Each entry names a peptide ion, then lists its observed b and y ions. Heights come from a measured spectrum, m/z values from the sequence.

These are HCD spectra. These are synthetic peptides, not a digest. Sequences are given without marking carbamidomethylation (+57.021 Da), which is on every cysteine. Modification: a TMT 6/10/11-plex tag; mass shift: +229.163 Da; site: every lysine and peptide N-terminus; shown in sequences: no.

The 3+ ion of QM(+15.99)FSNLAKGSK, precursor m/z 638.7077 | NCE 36
358.2288 100 b1
376.2757 50 y1
439.2972 50 y4^2
463.3078 25 y2
474.8158 50 y5^2
520.3292 100 y3
531.3578 25 y6^2
588.3793 50 y7^2
631.8953 50 y8^2
705.4294 75 y9^2
778.9471 25 y10^2
877.5871 25 y4
948.6243 25 y5

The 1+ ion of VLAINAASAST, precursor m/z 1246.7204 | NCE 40
329.2386 94 b1
442.3227 100 b2
513.3598 85 b3
626.4438 19 b4
740.4868 19 b5
811.5239 6 b6
882.5610 2 b7

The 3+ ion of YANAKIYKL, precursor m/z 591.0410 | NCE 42
132.1019 3 y1
393.2336 100 b1
464.2707 44 b2
489.3598 51 y2
503.8079 59 b5^2
560.3500 28 b6^2
561.8862 11 y5^2
578.3136 44 b3
597.4047 13 y6^2
641.8817 23 b7^2
649.3507 26 b4
652.4232 69 y3
654.4262 23 y7^2
689.9448 30 y8^2
765.5072 33 y4
1006.6086 8 b5
1119.6926 3 b6
1193.8022 2 y6

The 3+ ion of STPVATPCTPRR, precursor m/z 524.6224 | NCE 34
175.1190 50 y1
214.6400 8 y3^2
265.1639 6 y4^2
317.2022 9 b1
345.1792 2 y5^2
393.7056 100 y6^2
418.2499 49 b2
428.2728 15 y3
444.2294 21 y7^2
479.7480 8 y8^2
529.3205 7 y4
577.8086 26 y10^2
614.3711 63 b4
628.3324 10 y11^2
685.4082 72 b5
689.3511 9 y5
699.3741 30 b11^2
887.4516 3 y7
958.4887 4 y8

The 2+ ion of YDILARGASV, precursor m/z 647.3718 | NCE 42
118.0863 8 y1
205.1183 27 y2
393.2336 19 b1
481.2870 13 b6^2
489.2780 9 y5
508.2605 100 b2
509.7978 4 b7^2
545.3163 5 b8^2
560.3151 10 y6
588.8323 6 b9^2
621.3445 64 b3
673.3992 13 y7
734.4286 53 b4
786.4832 54 y8
805.4657 23 b5
901.5101 16 y9

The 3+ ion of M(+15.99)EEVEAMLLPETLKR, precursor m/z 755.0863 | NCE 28
175.1190 15 y1
373.7579 19 y4^2
486.8056 42 y6^2
543.3477 12 y7^2
599.8896 8 y8^2
635.2908 4 b3
665.4099 4 y9^2
700.9285 12 y10^2
746.5086 4 y4
765.4498 4 y11^2
814.9840 6 y12^2
863.4018 8 b5
875.5512 4 y5
879.5052 6 y13^2
934.4389 19 b6
944.0266 8 y14^2
972.6039 100 y6
1045.0699 8 b14^2
1065.4794 25 b7
1085.6880 15 y7
1178.5635 12 b8
1198.7721 8 y8
1291.6476 6 b9
1329.8125 2 y9
1400.8497 4 y10
1529.8922 2 y11

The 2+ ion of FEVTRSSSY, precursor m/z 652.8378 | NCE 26
182.0812 56 y1
269.1132 57 y2
377.2386 64 b1
431.7528 54 b5^2
475.2689 23 b6^2
506.2812 100 b2
518.7849 43 b7^2
562.3009 84 b8^2
605.3496 74 b3
700.3260 36 y6
706.3973 30 b4
799.3945 81 y7
928.4371 86 y8

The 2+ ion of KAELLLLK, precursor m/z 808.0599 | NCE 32
376.2757 100 y1
450.7996 6 b4^2
489.3598 53 y2
507.3416 17 b5^2
563.8837 27 b6^2
587.4281 52 b1
602.4438 34 y3
620.4257 14 b7^2
658.4652 16 b2
715.5280 19 y4
787.5078 37 b3
828.6120 24 y5
900.5919 22 b4
957.6546 12 y6
1013.6760 38 b5
1028.6917 32 y7
1126.7600 34 b6
1239.8441 34 b7

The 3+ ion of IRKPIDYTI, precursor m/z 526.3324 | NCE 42
132.1019 24 y1
233.1496 22 y2
250.1813 5 b2^2
343.2543 8 b1
428.8103 8 b3^2
477.3367 8 b4^2
499.3554 8 b2
533.8787 11 b5^2
591.3922 100 b6^2
672.9238 8 b7^2

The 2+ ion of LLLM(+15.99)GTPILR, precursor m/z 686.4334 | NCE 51
175.1190 80 y1
288.2030 10 y2
343.2543 100 b1
401.2871 2 y3
456.3383 74 b2
498.3398 54 y4
569.4224 42 b3
599.3875 2 y5
656.4090 12 y6
716.4578 2 b4
773.4792 2 b5

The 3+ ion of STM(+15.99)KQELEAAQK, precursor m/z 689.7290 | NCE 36
252.6708 1 y2^2
317.2022 30 b1
376.2757 74 y1
418.2499 20 b2
461.7752 9 b4^2
504.3343 58 y2
525.8045 16 b5^2
565.2853 4 b3
575.3714 73 y3
590.3258 59 b6^2
646.4086 100 y4
646.8679 26 b7^2
711.3892 47 b8^2
746.9077 26 b9^2
751.9507 20 y9^2
775.4511 61 y5
782.4263 15 b10^2
825.4684 4 y10^2
846.4556 12 b11^2
875.9923 5 y11^2
888.5352 57 y6
922.5432 8 b4
1017.5778 19 y7
1145.6364 11 y8
1179.6444 1 b6
1421.7710 1 b8
1492.8081 1 b9
1563.8452 1 b10

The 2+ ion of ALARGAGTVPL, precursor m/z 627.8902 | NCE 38
229.1547 100 y2
301.2073 7 b1
328.2231 2 y3
349.7292 1 b5^2
413.7585 2 b7^2
414.2914 3 b2
464.2823 26 b8^2
485.3285 2 b3
513.8165 25 b9^2
562.3429 8 b10^2
641.4296 2 b4
826.5096 2 b7
841.4890 4 y9
927.5573 12 b8
954.5731 8 y10
1026.6257 19 b9

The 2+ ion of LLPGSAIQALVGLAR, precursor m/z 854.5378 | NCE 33
175.1190 9 y1
246.1561 2 y2
343.2543 75 b1
416.2616 5 y4
456.3383 100 b2
515.3300 3 y5
553.3911 2 b3
610.4125 2 b4
626.8723 8 y13^2
628.4141 3 y6
683.4142 6 y14^2
697.4446 3 b5
699.4512 3 y7
768.4817 5 b6
827.5098 5 y8
881.5658 3 b7
940.5938 3 y9
1009.6243 3 b8
1011.6309 2 y10
1080.6615 2 b9
1098.6630 1 y11
1155.6844 3 y12
1193.7455 2 b10
1252.7372 72 y13
1292.8140 2 b11
1365.8213 14 y14